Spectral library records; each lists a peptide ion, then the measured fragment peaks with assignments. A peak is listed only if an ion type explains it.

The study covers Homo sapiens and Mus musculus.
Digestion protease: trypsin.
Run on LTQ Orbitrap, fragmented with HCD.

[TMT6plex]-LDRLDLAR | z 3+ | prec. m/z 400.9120
112.087 : 16 R-NH3 immonium,
157.133 : 7 int LA-CO,
158.092 : 29 y1-NH3,
175.119 : 93 y1,
185.128 : 6 int LA,
201.123 : 13 int LD-CO,
229.118 : 14 int LD,
229.129 : 22 y2-NH3,
230.170 : 49 intact tag,
246.156 : 21 y2,
307.694 : 20 b3++,
315.259 : 14 a1,
342.213 : 6 y3-NH3,
343.254 : 24 b1,
359.240 : 69 y3,
363.716 : 6 y6-NH3++,
372.229 : 20 y6++,
385.219 : 12 int DRL,
421.750 : 100 b5++,
429.743 : 6 y7++,
457.240 : 6 y4-NH3,
458.281 : 46 b2,
474.267 : 41 y4,
500.246 : 9 int DRLD,
587.350 : 23 y5,
597.354 : 25 b3-NH3,
726.422 : 6 y6-NH3,
825.465 : 8 b5-NH3,
841.451 : 16 y7-NH3
Confidence in the match: 99%

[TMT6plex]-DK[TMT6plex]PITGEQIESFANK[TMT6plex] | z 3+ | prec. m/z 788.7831
120.080 : 10 F immonium,
230.169 : 100 intact tag,
345.197 : 23 b1,
351.731 : 9 b2++,
376.275 : 32 y1,
400.256 : 5 b3++,
456.799 : 15 b4++,
473.292 : 6 y2-NH3,
490.318 : 27 y2,
507.323 : 11 b5++,
535.834 : 11 b6++,
544.331 : 4 y3-NH3,
561.355 : 34 y3,
600.355 : 43 b7++,
655.379 : 4 b8-H2O++,
664.384 : 62 b8++,
702.455 : 15 b2,
708.423 : 18 y4,
720.926 : 8 b9++,
777.438 : 4 y5-H2O,
785.447 : 8 b10++,
795.455 : 29 y5,
819.958 : 4 b11-H2O++,
884.595 : 6 a4,
906.488 : 8 y6-H2O,
912.593 : 6 b4,
924.498 : 25 y6,
1037.582 : 7 y7,
1070.661 : 4 b6,
1171.708 : 7 a7,
1199.703 : 16 b7,
1327.763 : 8 b8
Confidence in the match: 99%